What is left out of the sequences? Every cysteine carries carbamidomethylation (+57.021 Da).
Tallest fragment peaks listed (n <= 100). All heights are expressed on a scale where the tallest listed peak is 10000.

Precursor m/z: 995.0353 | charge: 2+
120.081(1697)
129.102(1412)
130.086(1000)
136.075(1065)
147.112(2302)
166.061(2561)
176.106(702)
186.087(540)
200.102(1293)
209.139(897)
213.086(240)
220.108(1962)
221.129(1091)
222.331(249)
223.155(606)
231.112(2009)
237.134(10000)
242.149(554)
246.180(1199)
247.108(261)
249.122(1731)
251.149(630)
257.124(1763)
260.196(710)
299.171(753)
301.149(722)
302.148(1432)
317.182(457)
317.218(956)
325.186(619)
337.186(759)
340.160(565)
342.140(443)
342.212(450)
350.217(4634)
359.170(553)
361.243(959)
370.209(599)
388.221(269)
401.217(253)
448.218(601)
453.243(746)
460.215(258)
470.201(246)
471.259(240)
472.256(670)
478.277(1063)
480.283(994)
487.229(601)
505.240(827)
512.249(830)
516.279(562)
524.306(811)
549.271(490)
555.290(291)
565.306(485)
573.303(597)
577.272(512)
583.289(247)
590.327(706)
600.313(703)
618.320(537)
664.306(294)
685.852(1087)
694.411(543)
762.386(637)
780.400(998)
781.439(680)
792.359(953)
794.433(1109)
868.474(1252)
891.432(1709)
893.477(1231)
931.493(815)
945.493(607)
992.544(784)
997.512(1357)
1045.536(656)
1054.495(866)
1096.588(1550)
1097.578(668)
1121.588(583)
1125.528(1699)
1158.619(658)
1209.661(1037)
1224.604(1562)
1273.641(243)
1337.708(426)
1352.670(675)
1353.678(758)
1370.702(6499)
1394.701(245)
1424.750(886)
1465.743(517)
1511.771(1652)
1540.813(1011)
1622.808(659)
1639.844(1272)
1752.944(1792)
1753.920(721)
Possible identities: {"VHIQSSQIVESSGLYTLK": "99%"}
Elemental formula: C88H145N23O29; Precursor error: -0.9 ppm; Explained intensity: 45%; Bonds covered: 17 of 17; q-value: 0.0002; Taxon: Mus musculus; Observed mass: 1988.056 Da
Annotation:
b2: 237.134
b3: 350.217
y1: 147.112
y16: 1752.944
y14: 1511.771
y10: 1096.588
y1-H2O: 129.102
y9: 997.512
y15: 1639.844
y8: 868.474
b8: 893.477
Y immonium: 136.075
b4: 478.277
y11: 1209.661
y1-NH3: 130.086
b7: 780.400
y3: 361.243
a2: 209.139
y13: 1424.750
y4: 524.306
b9: 992.544
b13 isotope: 1353.678
y2: 260.196
y7: 781.439
b13: 1352.670
y15-NH3: 1622.808
b7-H2O: 762.386
internal HI: 251.149
y17^2: 945.493
internal HI-CO: 223.155
b10: 1121.588
internal IQ: 242.149
y6: 694.411
b14: 1465.743
b5: 565.306
y12: 1337.708

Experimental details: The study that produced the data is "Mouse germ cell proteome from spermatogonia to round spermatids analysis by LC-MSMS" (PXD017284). The sample under study is from Mus musculus. Sample conditions: material: male germ cells; fraction: fraction 4. The proteins were cleaved with trypsin. The measurements used Q Exactive HF as the mass spectrometer and HCD for fragmentation.